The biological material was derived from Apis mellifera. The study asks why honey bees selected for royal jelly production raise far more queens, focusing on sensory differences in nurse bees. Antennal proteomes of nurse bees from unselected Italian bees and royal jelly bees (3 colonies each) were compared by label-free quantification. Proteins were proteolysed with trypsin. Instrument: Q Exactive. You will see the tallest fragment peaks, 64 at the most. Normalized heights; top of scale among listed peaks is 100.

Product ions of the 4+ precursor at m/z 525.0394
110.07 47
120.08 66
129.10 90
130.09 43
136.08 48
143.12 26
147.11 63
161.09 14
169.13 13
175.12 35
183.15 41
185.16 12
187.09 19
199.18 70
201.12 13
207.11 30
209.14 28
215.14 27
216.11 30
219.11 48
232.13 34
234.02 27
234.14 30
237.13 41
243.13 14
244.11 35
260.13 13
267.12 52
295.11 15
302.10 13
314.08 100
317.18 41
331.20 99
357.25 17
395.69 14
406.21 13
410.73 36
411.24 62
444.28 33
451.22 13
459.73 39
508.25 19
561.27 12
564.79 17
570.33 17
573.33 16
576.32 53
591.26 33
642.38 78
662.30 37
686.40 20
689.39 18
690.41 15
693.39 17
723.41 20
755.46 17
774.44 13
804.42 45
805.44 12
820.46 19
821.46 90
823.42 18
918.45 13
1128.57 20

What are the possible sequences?
HVIDSHTQPIPSVLEIPSK
How sure: 0.99
Alternative assignments: none close

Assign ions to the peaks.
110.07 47 imm(H)
120.08 66 none
129.10 90 y1-H2O
130.09 43 y1-NH3
136.08 48 none
143.12 26 none
147.11 63 y1
161.09 14 none
169.13 13 none
175.12 35 none
183.15 41 none
185.16 12 none
187.09 19 none
199.18 70 none
201.12 13 none
207.11 30 none
209.14 28 a2
215.14 27 none
216.11 30 none
219.11 48 none
232.13 34 none
234.02 27 none
234.14 30 y2
237.13 41 b2
243.13 14 none
244.11 35 none
260.13 13 none
267.12 52 none
295.11 15 none
302.10 13 none
314.08 100 none
317.18 41 none
331.20 99 y3
357.25 17 none
395.69 14 b7++
406.21 13 none
410.73 36 none
411.24 62 none
444.28 33 y4
451.22 13 none
459.73 39 b8++
508.25 19 b9++
561.27 12 none
564.79 17 b10++
570.33 17 none
573.33 16 y5
576.32 53 none
591.26 33 none
642.38 78 none
662.30 37 none
686.40 20 y6
689.39 18 none
690.41 15 none
693.39 17 none
723.41 20 none
755.46 17 none
774.44 13 none
804.42 45 none
805.44 12 none
820.46 19 none
821.46 90 none
823.42 18 none
918.45 13 b8
1128.57 20 b10

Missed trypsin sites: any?
No missed sites.

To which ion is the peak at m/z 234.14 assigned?
The peak at m/z 234.14 is y2: the last 2 residues (SK), charge 1+.

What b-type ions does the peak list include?
b2, b7, b8, b9 and b10.